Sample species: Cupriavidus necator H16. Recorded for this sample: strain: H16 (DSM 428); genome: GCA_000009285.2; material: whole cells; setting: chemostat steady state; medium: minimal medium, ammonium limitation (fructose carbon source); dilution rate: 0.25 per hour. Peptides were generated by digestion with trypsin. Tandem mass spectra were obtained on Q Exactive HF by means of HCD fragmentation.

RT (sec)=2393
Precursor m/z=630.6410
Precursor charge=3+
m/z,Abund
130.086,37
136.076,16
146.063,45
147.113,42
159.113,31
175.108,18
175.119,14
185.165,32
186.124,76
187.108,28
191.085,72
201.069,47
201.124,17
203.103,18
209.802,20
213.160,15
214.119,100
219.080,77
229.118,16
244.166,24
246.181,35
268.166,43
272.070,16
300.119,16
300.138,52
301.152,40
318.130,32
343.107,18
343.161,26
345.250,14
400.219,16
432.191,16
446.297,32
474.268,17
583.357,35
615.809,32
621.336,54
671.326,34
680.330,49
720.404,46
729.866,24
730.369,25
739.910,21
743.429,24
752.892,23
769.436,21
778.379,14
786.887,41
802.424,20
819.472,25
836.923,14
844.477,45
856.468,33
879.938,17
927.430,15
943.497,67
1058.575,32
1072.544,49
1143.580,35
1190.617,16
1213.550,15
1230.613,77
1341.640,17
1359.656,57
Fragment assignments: 147.113 (y1) | 246.181 (y2) | 345.250 (y3) | 446.297 (y4) | 583.357 (y5) | 769.436 (y6) | 856.468 (y7) | 943.497 (y8) | 1072.544 (y9) | 1143.580 (y10) | 1230.613 (y11) | 615.809 (y11 2+) | 1359.656 (y12) | 680.330 (y12 2+) | 729.866 (y13 2+) | 786.887 (y14 2+) | 879.938 (y16 2+) | 219.080 (b2) | 432.191 (b4) | 130.086 (y1-NH3) | 1341.640 (y12-H2O) | 671.326 (y12-H2O 2+) | 778.379 (y14-NH3 2+) | 201.069 (b2-H2O) | 300.138 (b3-H2O) | 191.085 (a2) | 159.113 (int. SV-CO) | 186.124 (int. VN-CO) | 187.108 (int. SV) | 201.124 (int. TV) | 214.119 (int. VN) | 229.118 (int. VE) | 301.152 (int. SVN) | 343.161 (int. NVE) | 400.219 (int. SVNV) | 730.369 (y13 2+ 13C)
Candidate: MSVNVESAESSWHTVVK [0.99]
Formula: C81H128N22O28S; Calculated monoisotopic mass: 1888.8989 Da; Precursor mass error: +1.2 ppm; Intensity explained: 67%; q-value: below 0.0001; Protein: Potassium binding protein Kbp (lysM, Q0KCT9); Protein positions: 104-120; Stretches of unproven order: none
Probably co-isolated: ATLVADKNEQVVFEVAR (3+), giving 175.119 (y1) | 474.268 (y4) | 621.336 (y5) | 720.404 (y6) | 819.472 (y7) | 1190.617 (y10)